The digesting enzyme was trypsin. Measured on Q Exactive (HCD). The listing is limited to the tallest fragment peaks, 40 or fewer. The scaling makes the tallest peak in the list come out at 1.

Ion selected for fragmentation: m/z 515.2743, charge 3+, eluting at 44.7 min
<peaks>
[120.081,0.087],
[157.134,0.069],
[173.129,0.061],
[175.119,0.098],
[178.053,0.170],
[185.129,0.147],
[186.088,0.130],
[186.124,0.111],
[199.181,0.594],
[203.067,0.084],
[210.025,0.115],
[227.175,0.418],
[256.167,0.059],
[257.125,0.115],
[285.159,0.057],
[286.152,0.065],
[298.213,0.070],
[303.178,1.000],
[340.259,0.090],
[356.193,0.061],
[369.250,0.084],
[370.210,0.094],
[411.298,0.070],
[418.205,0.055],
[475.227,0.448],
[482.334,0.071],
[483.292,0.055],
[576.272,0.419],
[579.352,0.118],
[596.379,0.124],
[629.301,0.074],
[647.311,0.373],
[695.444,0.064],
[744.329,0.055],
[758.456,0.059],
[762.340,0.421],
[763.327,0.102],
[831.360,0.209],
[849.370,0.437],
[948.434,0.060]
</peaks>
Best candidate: LLLAANVSDATGDQR
Conf.: 99%
Formula: C64H110N20O24; Calculated monoisotopic mass: 1542.8002 Da; Precursor error: +0.6 ppm; Intensity explained: 88%; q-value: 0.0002; Measured neutral mass: 1542.801 Da; Order taken from the database: none
Fragment annotation: internal-LA-CO (157.134) | y1 (175.119) | internal-LA (185.129) | internal-AN (186.088) | a2 (199.181) | internal-SD (203.067) | b2 (227.175) | internal-LAA (256.167) | internal-AAN (257.125) | y2-NH3 (286.152) | internal-LLA (298.213) | y2 (303.178) | b3 (340.259) | internal-AANV (356.193) | internal-LLAA (369.250) | internal-LAAN (370.210) | b4 (411.298) | y3 (418.205) | y4 (475.227) | b5 (482.334) | y5 (576.272) | b6-NH3 (579.352) | b6 (596.379) | y6-H2O (629.301) | y6 (647.311) | b7 (695.444) | y7-H2O (744.329) | y7 (762.340) | y8-H2O (831.360) | y8 (849.370) | y9 (948.434)